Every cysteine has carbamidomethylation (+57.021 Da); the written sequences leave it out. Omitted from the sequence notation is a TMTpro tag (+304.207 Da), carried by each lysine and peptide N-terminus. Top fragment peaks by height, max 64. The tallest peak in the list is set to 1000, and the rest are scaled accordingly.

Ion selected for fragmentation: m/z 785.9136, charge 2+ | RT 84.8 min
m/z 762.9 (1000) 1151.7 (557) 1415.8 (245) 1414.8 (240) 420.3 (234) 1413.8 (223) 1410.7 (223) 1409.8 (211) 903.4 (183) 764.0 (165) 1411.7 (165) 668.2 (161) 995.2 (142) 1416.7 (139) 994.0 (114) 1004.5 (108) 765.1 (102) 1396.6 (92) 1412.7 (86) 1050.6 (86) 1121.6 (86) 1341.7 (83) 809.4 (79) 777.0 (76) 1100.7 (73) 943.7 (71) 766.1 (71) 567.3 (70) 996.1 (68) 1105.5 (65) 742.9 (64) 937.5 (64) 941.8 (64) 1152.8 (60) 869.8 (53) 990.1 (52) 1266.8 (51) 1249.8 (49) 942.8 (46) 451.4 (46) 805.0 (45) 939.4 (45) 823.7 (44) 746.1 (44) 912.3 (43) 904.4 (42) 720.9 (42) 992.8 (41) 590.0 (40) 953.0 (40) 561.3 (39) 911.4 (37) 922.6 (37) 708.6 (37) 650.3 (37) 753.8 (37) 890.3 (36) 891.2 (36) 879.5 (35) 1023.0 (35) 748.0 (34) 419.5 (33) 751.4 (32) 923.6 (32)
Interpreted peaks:
m/z 903.4: y9
m/z 1004.5: y10 +T
m/z 1151.7: y11 +F
m/z 420.3: b1 +D
m/z 567.3: b2 +F
m/z 668.2: b3 +T
m/z 937.5: b6 +PS[Formyl]G
m/z 1050.6: b7 +I
m/z 1121.6: b8 +A
m/z 1396.6: b11 +GAF
m/z 650.3: b3-H2O
m/z 777.0: parent-H2O²⁺
m/z 904.4: y9 13C
m/z 1152.8: y11 13C
Top hit: DFTPS[Formyl]GIAGAFR, 0.85
Elemental formula: C65[13C]7H108N16[15N]2O21 | Monoisotopic mass: 1569.8112 Da | Mass error: +0.9 ppm | Matched intensity: 28% | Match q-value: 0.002 | Organism: Mus musculus | Observed mass: 1569.813 Da | Order taken from the database: P4-G6, G9-F11

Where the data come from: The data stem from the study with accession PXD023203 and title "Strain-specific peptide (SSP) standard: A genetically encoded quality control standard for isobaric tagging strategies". The sample is from Mus musculus. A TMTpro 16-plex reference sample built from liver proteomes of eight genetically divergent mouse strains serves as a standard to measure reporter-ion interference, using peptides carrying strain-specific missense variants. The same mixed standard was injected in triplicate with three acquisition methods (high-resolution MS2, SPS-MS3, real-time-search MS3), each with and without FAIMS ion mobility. Sample conditions: material: liver; mixed channels: liver from 8 mouse strains (129S1/SvImJ, A/J, C57BL/6J, CAST/EiJ, NOD/ShiLtJ, NZO/HlLtJ, PWK/PhJ, WSB/EiJ). Digest: trypsin. Fragmentation by CID; spectra measured on Orbitrap Eclipse. Expect fragment mass errors of up to 0.5 m/z.